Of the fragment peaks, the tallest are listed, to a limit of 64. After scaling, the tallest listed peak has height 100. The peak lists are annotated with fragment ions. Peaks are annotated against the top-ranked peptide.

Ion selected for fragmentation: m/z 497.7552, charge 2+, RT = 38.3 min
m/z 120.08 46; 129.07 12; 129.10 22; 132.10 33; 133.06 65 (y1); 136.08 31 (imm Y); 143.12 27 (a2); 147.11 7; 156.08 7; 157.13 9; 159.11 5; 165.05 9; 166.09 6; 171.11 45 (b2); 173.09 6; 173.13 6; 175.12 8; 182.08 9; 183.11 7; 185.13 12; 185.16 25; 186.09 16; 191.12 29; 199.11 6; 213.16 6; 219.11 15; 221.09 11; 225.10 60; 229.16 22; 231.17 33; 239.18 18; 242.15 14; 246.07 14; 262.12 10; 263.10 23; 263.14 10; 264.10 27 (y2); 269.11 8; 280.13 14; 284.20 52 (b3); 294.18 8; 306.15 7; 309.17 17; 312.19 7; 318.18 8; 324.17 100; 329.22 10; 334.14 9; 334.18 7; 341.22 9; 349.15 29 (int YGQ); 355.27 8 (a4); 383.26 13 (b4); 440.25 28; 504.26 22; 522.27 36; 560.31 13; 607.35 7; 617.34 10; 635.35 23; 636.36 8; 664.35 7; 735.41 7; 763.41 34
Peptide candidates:
* VALVYGQMN - 0.98
Mods: none
Elemental formula: C44H71N11O13S
Error: +0.5 ppm
Cleavages seen: 5 of 8
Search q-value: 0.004
From protein: ATP synthase F(1) complex catalytic subunit beta, mitochondrial (Atp5f1b, P56480)
Species: Mus musculus
Measured neutral mass: 993.496 Da
Peptide ends: one end was not made by the enzyme
Order not shown by the fragments: V1-A2, Y5-Q7

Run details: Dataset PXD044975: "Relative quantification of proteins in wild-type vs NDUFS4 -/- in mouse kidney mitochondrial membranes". Organism: Mus musculus. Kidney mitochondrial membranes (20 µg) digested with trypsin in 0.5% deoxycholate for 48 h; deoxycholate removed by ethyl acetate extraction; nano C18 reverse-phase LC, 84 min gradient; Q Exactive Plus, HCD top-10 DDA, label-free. Experimental condition: material: kidney mitochondrial membranes; genotype: Ndufs4 knockout (-/-); health: Leigh syndrome model; time: age 4-5 weeks. The digestion used trypsin. Fragmentation method: HCD.